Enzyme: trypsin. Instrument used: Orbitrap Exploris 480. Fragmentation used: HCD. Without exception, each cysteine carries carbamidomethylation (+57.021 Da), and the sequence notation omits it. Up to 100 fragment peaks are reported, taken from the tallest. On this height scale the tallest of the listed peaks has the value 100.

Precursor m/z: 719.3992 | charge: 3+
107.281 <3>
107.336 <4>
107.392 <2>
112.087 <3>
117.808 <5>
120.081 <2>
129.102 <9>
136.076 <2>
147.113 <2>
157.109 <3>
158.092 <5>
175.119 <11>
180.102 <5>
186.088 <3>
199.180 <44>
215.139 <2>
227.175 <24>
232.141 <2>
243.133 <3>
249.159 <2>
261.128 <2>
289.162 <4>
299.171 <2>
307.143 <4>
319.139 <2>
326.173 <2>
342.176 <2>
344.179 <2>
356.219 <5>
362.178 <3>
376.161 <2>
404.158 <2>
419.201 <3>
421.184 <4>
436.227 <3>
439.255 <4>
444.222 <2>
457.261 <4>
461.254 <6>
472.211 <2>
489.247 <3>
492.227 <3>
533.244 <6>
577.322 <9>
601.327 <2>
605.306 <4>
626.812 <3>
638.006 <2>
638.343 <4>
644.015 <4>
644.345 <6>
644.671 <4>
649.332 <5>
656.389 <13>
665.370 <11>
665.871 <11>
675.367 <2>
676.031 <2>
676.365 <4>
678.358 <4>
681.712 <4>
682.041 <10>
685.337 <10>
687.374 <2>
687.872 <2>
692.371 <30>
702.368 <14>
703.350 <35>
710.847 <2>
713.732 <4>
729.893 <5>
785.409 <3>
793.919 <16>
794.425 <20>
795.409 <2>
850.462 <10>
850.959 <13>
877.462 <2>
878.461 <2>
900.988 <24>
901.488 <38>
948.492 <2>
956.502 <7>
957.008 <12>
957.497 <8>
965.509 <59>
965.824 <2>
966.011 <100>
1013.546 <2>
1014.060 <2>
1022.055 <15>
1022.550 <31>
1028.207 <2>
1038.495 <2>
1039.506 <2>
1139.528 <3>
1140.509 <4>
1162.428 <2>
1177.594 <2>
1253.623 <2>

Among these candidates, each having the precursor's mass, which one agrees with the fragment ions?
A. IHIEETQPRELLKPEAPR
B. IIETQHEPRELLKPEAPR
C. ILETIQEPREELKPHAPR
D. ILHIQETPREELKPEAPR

Candidate C.

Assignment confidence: confident, 99%
Fragment assignments:
- immonium R-NH3, 112.087
- y1-H2O, 157.109
- y1-NH3, 158.092
- y1, 175.119
- a2, 199.180
- b2, 227.175
- y5^2, 289.162
- internal LET-H2O, 326.173
- internal LET, 344.179
- b3, 356.219
- b4-H2O, 439.255
- b4, 457.261
- y5, 577.322
- y11^2, 665.370
- y11^2 isotope, 665.871
- p-NH3^3, 713.732
- y12^2, 729.893
- y13-NH3^2, 785.409
- y13^2, 793.919
- y13^2 isotope, 794.425
- y14^2, 850.462
- y14^2 isotope, 850.959
- y15^2, 900.988
- y15^2 isotope, 901.488
- y16-H2O^2, 956.502
- y16-NH3^2, 957.008
- y16^2, 965.509
- y16^2 isotope, 966.011
- y17-NH3^2, 1013.546
- y17^2, 1022.055
- y17^2 isotope, 1022.550